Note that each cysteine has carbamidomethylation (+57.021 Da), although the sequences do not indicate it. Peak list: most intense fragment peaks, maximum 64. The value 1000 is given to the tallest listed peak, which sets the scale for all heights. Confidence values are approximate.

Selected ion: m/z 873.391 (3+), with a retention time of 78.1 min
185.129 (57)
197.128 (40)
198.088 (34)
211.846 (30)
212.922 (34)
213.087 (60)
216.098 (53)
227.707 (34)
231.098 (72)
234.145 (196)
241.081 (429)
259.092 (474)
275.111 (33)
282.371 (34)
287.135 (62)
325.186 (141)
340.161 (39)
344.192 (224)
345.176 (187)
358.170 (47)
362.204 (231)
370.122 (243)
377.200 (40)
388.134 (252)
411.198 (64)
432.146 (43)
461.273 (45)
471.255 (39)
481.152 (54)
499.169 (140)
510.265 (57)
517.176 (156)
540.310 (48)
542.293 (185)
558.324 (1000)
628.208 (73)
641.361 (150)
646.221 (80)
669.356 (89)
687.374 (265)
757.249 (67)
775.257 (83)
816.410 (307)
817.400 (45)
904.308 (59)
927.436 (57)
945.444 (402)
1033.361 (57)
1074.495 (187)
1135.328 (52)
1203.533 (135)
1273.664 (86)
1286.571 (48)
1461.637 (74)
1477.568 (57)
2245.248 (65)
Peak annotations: 234.15 = y2, 362.20 = y3, 461.27 = y4, 558.32 = y5, 816.41 = y7, 945.44 = y8, 1074.50 = y9, 1203.53 = y10, 185.13 = b2, 471.26 = b5, 542.29 = b6, 641.36 = b7, 1286.57 = b12, 344.19 = y3-H2O, 345.18 = y3-NH3, 540.31 = y5-H2O, 669.36 = y6-H2O, 927.44 = y8-H2O, 197.13 = int PV, 198.09 = int SQ-H2O, 216.10 = int SQ, 231.10 = int EE-CO, 241.08 = int EE-H2O, 259.09 = int EE, 287.14 = int SQA, 325.19 = int PVQ, 358.17 = int SQAA, 370.12 = int EEE-H2O, 388.13 = int EEE, 517.18 = int EEEE
First choice: ALSQAAVEEEEEEEEEEEPVQSK
Posterior probability: 99%
Formula: C107H168N26O50
Calculated monoisotopic mass: 2617.1403 Da
Intensity explained: 76%
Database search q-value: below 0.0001
From protein: RRP12-like protein (Rrp12, Q6P5B0)
Observed mass: 2617.151 Da

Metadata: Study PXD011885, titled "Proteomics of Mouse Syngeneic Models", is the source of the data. Sample from Mus musculus. Conditions of this sample: strain: LLCsr; tumor type: lung cancer; extract: membrane-enriched fraction. Protein digestion was performed with trypsin. The mass spectrometer used was Q Exactive, with HCD as the fragmentation method.